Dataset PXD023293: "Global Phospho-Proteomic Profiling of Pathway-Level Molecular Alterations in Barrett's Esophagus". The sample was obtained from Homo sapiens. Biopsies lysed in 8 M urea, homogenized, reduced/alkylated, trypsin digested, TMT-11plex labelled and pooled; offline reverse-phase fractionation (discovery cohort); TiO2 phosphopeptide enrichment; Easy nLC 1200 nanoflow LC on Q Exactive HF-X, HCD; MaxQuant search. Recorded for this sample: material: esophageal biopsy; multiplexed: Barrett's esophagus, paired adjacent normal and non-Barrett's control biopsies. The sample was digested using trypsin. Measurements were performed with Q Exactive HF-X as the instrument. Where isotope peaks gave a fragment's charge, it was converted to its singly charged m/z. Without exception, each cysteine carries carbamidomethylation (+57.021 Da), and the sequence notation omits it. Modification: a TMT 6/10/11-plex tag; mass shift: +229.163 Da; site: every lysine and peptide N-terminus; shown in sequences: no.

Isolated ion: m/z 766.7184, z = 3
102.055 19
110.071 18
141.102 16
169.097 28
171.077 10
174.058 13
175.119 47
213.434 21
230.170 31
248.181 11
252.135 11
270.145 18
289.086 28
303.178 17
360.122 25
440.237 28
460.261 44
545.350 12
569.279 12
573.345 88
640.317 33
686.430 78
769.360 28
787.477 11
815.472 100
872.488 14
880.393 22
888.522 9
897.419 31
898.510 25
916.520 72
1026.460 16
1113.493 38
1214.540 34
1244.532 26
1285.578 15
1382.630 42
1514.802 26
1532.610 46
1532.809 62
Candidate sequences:
  TEILETPATSEQEAEHQR [0.99]
Error: -0.2 ppm
Intensity explained: 77%
Bond coverage: 16 of 17
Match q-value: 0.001
Protein match: Ras GTPase-activating-like protein IQGAP1 (IQGAP1, P46940)
Protein positions: 1405-1422
Organism: Homo sapiens
Observed mass: 2297.133 Da
Peptide ends: one end was not made by the enzyme
Identified fragments:
102.06,Imm-E
110.07,Imm-H
141.10,int. PA-CO
169.10,int. PA
175.12,y_1
230.17,whole tag
252.14,int. TPA-H2O
270.15,int. TPA
303.18,y_2
440.24,y_3
460.26,b_2
545.35,a_3
569.28,y_4
573.35,b_3
640.32,y_5
686.43,b_4
769.36,y_6
787.48,a_5
815.47,b_5
880.39,y_7-NH3
888.52,a_6
897.42,y_7
898.51,b_6-H2O
916.52,b_6
1026.46,y_8
1113.49,y_9
1214.54,y_10
1285.58,y_11
1382.63,y_12